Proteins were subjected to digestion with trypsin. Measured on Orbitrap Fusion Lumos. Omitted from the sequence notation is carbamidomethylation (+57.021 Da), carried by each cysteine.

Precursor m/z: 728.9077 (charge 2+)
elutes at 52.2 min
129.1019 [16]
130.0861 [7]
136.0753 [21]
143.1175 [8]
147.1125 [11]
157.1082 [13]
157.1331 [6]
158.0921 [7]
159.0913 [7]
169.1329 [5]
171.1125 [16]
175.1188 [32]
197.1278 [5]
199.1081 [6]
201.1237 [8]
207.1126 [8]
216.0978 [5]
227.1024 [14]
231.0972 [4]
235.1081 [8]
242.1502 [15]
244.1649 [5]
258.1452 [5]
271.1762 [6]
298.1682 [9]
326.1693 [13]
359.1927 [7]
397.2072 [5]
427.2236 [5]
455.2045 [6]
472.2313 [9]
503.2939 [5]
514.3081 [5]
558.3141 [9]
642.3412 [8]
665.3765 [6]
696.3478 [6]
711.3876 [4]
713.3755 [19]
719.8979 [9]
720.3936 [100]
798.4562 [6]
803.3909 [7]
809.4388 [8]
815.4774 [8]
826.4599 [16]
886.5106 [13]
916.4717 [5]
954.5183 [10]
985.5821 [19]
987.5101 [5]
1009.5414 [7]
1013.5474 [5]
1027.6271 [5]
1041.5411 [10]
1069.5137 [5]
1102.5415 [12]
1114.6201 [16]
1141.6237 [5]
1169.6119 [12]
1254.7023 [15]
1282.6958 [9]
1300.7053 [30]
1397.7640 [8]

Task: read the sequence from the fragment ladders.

Precursor m/z 728.9077, charge 2+, neutral mass 1455.801 Da.

Here is the y series, read from the C-terminus and starting from water plus a proton (19.018):
y1 175.1188: +156.1010 = R
y(n) 503.2939: +328.1751 = a stretch of undetermined residues
y(n) 815.4774: +312.1835 = maybe R + R
y(n) 886.5106: +71.0332 = A
y(n) 985.5821: +99.0715 = V
y(n) 1114.6201: +129.0380 = E
y(n) 1300.7053: +186.0852 = W
MH+ exceeds the last y ion by 156.10, corresponding to R

b-ion ladder, read starting at the N-terminus, from a single proton (1.007):
b(n) 472.2313: +471.2240 = a stretch of undetermined residues
b(n) 642.3412: +170.1099 = a gap that fits A + V, or G + L/I (order open)
b(n) 713.3755: +71.0343 = A
b(n) 826.4599: +113.0844 = L/I
b(n) 954.5183: +128.0584 = Q
b(n) 1041.5411: +87.0228 = S
b(n) 1169.6119: +128.0708 = Q
b(n) 1282.6958: +113.0839 = L/I
Whole peptide (MH+, less water) minus the last b ion: 156.10 = R

The matching sequence is RWEVAALQSQLR, which has a calculated mass of 1455.795 Da. The ladders do not distinguish L from I.

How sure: 99%
Marked peaks:
175.12 → y1
503.29 → y4
815.48 → y7
886.51 → y8
985.58 → y9
1114.62 → y10
1300.71 → y11
472.23 → b3
642.34 → b5
713.38 → b6
826.46 → b7
954.52 → b8
1041.54 → b9
1169.61 → b10
1282.70 → b11
157.11 → y1-H2O
158.09 → y1-NH3
271.18 → y2-NH3
798.46 → y7-NH3
455.20 → b3-NH3
696.35 → b6-NH3
809.44 → b7-NH3
1254.70 → a11
719.90 → prec-H2O 2+
720.39 → prec-NH3 2+
143.12 → internal VA-CO
171.11 → internal VA
216.10 → internal QS
242.15 → internal LQ
159.09 → imm W